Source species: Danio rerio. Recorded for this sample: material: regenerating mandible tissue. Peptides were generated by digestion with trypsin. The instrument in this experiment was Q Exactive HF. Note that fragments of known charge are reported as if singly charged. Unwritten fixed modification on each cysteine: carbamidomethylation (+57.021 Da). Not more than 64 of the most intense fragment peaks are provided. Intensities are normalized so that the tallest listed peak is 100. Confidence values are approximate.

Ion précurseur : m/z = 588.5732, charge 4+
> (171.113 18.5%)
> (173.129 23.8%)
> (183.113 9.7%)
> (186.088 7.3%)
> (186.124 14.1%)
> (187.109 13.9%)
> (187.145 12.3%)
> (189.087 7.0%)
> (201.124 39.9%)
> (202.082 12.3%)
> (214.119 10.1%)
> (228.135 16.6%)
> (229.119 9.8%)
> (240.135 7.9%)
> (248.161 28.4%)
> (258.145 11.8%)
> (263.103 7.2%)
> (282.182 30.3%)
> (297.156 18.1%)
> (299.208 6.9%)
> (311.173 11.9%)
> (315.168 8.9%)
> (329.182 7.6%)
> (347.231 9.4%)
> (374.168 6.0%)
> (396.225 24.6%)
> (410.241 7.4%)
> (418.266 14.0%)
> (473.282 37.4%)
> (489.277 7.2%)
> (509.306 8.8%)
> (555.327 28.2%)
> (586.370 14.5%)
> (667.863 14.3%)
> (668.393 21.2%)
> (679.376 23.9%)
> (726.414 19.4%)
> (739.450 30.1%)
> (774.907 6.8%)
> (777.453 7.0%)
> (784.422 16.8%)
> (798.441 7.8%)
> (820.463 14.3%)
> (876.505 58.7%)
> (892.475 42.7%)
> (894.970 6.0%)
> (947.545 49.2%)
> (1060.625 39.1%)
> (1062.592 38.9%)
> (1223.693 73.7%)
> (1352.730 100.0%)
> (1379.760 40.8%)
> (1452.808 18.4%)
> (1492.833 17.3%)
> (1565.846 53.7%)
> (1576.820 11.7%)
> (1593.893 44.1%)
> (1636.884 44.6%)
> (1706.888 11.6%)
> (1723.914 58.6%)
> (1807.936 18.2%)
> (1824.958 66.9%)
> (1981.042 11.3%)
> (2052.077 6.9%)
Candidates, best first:
1. ISVAGVTSANVEYLAHAIHAVTK	confident, 99%
Calculated mass: 2350.2645 Da | Backbone bonds with an ion: 18 of 22 | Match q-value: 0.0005 | Source protein: Aspartate aminotransferase, mitochondrial (got2a, Q7SYK7) | Location: 406-428 | Species: Danio rerio | Precursor neutral mass: 2350.264 Da | Order not fixed by the main ion series: I1-S2, G5-V6, A17-I18, T22-K23
Peak identities: int VA = 171.113, a2 = 173.129, b2-H2O = 183.113, int AN = 186.088, int NV-CO = 186.124, int SV = 187.109, int TS = 189.087, b2 = 201.124, int NV = 214.119, int VAG = 228.135, int VE = 229.119, int SVA-H2O = 240.135, y2 = 248.161, int SVA = 258.145, b3-H2O = 282.182, int SVAG = 315.168, int AGVT = 329.182, y3 = 347.231, int TSAN = 374.168, b5-H2O = 410.241, y4 = 418.266, b6-H2O = 509.306, y5 = 555.327, y12-H2O++ = 667.863, y13++ = 726.414, y7 = 739.450, y14-NH3++ = 774.907, y8 = 876.505, y9 = 947.545, y10 = 1060.625, y11 = 1223.693, y12 = 1352.730, y14 = 1565.846, y15 = 1636.884, y16-NH3 = 1706.888, y16 = 1723.914, y17-NH3 = 1807.936, y17 = 1824.958, y19 = 1981.042, y20 = 2052.077